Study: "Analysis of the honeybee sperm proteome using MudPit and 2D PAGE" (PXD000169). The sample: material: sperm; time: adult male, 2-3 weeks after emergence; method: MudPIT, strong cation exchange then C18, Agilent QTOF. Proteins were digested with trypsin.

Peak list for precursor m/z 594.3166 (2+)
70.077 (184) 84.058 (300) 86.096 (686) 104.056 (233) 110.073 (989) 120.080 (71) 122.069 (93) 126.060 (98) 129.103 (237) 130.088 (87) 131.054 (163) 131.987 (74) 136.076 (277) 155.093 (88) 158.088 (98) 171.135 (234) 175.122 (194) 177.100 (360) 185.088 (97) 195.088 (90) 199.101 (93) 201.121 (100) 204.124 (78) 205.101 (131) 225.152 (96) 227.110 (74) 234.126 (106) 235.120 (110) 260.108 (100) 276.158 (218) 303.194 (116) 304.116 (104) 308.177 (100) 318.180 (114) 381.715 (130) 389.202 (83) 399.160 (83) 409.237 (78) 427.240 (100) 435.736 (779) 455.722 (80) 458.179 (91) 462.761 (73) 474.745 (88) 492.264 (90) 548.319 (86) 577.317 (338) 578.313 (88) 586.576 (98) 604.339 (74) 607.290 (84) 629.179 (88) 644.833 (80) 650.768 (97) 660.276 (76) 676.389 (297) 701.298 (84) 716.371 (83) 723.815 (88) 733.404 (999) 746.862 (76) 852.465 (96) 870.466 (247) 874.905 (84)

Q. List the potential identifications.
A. GFLHGVGMITR (0.99)

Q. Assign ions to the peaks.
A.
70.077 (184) [unassigned] 84.058 (300) [unassigned] 86.096 (686) [Imm-L/I] 104.056 (233) [Imm-M] 110.073 (989) [Imm-H] 120.080 (71) [Imm-F] 122.069 (93) [unassigned] 126.060 (98) [unassigned] 129.103 (237) [unassigned] 130.088 (87) [unassigned] 131.054 (163) [unassigned] 131.987 (74) [unassigned] 136.076 (277) [unassigned] 155.093 (88) [unassigned] 158.088 (98) [y1-NH3] 171.135 (234) [unassigned] 175.122 (194) [y1] 177.100 (360) [a2] 185.088 (97) [unassigned] 195.088 (90) [internal-HG] 199.101 (93) [unassigned] 201.121 (100) [unassigned] 204.124 (78) [unassigned] 205.101 (131) [b2] 225.152 (96) [unassigned] 227.110 (74) [unassigned] 234.126 (106) [unassigned] 235.120 (110) [unassigned] 260.108 (100) [unassigned] 276.158 (218) [y2] 303.194 (116) [unassigned] 304.116 (104) [unassigned] 308.177 (100) [internal-LHG] 318.180 (114) [b3] 381.715 (130) [unassigned] 389.202 (83) [unassigned] 399.160 (83) [unassigned] 409.237 (78) [unassigned] 427.240 (100) [unassigned] 435.736 (779) [y8^2+] 455.722 (80) [unassigned] 458.179 (91) [unassigned] 462.761 (73) [unassigned] 474.745 (88) [unassigned] 492.264 (90) [y9^2+] 548.319 (86) [unassigned] 577.317 (338) [y5] 578.313 (88) [y5 iso1] 586.576 (98) [unassigned] 604.339 (74) [unassigned] 607.290 (84) [unassigned] 629.179 (88) [unassigned] 644.833 (80) [unassigned] 650.768 (97) [unassigned] 660.276 (76) [unassigned] 676.389 (297) [y6] 701.298 (84) [unassigned] 716.371 (83) [y7-NH3] 723.815 (88) [unassigned] 733.404 (999) [y7] 746.862 (76) [unassigned] 852.465 (96) [y8-H2O] 870.466 (247) [y8] 874.905 (84) [unassigned]

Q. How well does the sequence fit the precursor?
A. The mass error is -8.0 ppm, as the calculated m/z is 594.3213.

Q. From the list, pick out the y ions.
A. y1, y2, y5, y6, y7, y8 and y9.

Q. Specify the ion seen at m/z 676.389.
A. m/z 676.389 represents y6, namely the last 6 residues (VGMITR), charge 1+.

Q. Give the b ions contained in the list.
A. b2 and b3.